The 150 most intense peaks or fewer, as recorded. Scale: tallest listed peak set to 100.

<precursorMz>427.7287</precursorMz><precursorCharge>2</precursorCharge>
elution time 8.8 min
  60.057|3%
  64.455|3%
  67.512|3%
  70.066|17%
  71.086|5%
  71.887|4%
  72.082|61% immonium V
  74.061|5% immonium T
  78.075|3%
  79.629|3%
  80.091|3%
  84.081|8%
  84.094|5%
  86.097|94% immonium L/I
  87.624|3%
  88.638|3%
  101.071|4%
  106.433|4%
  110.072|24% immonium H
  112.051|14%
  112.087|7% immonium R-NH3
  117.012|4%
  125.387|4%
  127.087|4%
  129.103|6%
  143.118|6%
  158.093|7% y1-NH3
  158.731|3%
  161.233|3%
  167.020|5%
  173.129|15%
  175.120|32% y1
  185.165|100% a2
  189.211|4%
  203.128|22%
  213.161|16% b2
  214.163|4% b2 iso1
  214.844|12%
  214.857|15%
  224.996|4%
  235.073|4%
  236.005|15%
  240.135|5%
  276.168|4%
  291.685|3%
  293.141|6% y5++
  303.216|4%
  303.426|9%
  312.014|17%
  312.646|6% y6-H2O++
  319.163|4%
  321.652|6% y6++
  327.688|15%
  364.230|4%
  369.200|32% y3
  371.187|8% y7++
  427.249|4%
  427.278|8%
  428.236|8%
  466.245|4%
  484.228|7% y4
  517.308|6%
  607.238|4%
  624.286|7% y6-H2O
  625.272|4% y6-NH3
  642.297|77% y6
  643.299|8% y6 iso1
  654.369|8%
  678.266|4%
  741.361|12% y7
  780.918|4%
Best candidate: LVGTDGHR 99%
PTMs: none | Chemical formula: C35H59N13O12 | Theoretical neutral mass: 853.4406 Da | Error: +2.6 ppm | Bond coverage: 6 of 7 | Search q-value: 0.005 | From protein: Beta sliding clamp (dnaN, A0A0S4KQC7) | Location: 174-181 | Organism: Candidatus Nitrospira | Observed mass: 853.443 Da | Residues whose order the peaks leave open: G6-H7

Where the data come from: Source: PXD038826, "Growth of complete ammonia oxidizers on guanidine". Sample: Candidatus Nitrospira inopinata. Enzymatic digestion was performed using trypsin. For these measurements the instrument was Q Exactive HF and fragmentation was done by HCD.